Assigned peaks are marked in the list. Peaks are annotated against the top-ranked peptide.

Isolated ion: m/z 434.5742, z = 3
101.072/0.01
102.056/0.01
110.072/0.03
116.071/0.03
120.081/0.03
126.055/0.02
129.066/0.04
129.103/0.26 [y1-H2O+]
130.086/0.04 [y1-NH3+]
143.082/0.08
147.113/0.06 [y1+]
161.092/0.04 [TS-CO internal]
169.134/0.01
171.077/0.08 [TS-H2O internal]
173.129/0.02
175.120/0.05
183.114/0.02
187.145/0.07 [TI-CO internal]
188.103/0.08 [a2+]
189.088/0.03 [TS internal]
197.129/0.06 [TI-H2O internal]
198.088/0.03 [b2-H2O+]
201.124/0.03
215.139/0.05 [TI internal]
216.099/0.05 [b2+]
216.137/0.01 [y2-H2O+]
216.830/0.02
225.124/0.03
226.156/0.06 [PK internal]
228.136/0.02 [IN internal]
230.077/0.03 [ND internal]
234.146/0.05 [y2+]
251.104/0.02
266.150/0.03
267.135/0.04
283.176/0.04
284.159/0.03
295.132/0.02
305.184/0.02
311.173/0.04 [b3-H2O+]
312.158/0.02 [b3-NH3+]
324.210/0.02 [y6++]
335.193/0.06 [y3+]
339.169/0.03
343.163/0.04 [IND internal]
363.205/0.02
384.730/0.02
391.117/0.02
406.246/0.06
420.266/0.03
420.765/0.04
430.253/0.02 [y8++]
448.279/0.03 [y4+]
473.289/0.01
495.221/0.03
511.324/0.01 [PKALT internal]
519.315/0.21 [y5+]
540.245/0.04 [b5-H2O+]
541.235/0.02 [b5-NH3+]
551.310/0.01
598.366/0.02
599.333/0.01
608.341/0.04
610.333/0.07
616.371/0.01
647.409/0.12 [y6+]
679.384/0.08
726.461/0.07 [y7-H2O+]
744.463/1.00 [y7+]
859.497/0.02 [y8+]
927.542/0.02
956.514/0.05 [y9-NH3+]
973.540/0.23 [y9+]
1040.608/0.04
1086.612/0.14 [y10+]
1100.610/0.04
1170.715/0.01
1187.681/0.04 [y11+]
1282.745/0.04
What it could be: {"NTINDPKALTSK": "99%"}
Modified residues: none
Formula: C55H96N16O20
Explained intensity: 71%
Cleavages seen: 11 of 11
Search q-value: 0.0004
Residues whose order the peaks leave open: none

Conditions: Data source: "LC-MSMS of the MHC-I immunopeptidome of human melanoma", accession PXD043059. The sample is from Homo sapiens. Recorded for this sample: extract: MHC class I immunoprecipitated peptides. Protease treatment was omitted before the peptides were measured. Source instrument: orbitrap.